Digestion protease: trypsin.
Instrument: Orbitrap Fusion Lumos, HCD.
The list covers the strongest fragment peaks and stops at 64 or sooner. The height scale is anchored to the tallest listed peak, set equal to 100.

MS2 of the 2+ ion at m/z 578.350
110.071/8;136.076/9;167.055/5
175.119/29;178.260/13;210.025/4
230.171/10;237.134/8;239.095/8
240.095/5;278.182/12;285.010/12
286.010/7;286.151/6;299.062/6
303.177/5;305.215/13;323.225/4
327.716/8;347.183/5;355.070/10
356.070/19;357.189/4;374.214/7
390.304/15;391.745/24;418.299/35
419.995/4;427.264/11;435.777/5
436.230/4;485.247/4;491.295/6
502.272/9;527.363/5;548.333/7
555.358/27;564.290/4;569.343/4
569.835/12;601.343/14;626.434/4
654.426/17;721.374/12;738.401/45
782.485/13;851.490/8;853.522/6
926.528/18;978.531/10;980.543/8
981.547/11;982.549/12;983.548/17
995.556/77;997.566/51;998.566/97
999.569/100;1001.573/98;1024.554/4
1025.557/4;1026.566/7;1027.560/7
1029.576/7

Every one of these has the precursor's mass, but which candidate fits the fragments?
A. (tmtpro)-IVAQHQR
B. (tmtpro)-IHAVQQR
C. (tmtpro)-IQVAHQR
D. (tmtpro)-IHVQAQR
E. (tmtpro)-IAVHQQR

(D)
b and y ion matches: 7 for A, 9 for B, 7 for C, 14 for D and 7 for E.

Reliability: 99%
Peak labels: [(175.119, "y1"), (303.177, "y2"), (374.214, "y3"), (502.272, "y4"), (601.343, "y5"), (738.401, "y6"), (418.299, "b1"), (555.358, "b2"), (654.426, "b3"), (782.485, "b4"), (391.745, "b4++"), (853.522, "b5"), (427.264, "b5++"), (491.295, "b6++"), (286.151, "y2-NH3"), (357.189, "y3-NH3"), (485.247, "y4-NH3"), (721.374, "y6-NH3"), (390.304, "a1"), (527.363, "a2"), (626.434, "a3"), (569.343, "p-H2O++"), (569.835, "p-NH3++"), (436.230, "internal HVQA"), (110.071, "H immonium"), (305.215, "intact tag")]